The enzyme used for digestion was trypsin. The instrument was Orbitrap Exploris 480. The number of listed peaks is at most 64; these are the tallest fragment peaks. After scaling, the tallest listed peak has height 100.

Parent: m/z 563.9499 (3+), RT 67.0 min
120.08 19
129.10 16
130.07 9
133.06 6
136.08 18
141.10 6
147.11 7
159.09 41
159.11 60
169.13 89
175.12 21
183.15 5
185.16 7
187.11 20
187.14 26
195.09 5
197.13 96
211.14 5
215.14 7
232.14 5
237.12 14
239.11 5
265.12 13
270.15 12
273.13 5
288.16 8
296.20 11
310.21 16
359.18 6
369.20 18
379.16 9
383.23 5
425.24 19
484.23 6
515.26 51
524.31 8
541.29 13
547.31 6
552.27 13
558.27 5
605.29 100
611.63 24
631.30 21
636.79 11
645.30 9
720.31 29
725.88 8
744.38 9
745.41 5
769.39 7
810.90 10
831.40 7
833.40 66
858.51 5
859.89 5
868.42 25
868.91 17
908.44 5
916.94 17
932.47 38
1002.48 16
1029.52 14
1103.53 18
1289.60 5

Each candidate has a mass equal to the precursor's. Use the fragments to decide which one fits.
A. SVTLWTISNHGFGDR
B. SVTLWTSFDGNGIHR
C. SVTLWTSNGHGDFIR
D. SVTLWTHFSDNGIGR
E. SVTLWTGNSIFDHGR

E, which is SVTLWTGNSIFDHGR. The matched b and y ions number 8 for A, 8 for B, 9 for C, 9 for D and 14 for E.

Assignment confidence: almost certain, 99%
Matched peaks: immonium F at 120.08, immonium W at 159.09, a2 at 159.11, y1 at 175.12, b2 at 187.11, y2 at 232.14, b3-18 at 270.15, b3 at 288.16, y3 at 369.20, b4-18 at 383.23, y4 at 484.23, y10^2 at 552.27, prec-17^3 at 558.27, y5 at 631.30, y11-17^2 at 636.79, y11^2 at 645.30, y6 at 744.38, y7 at 831.40, y9 at 1002.48, y10 at 1103.53, y11 at 1289.60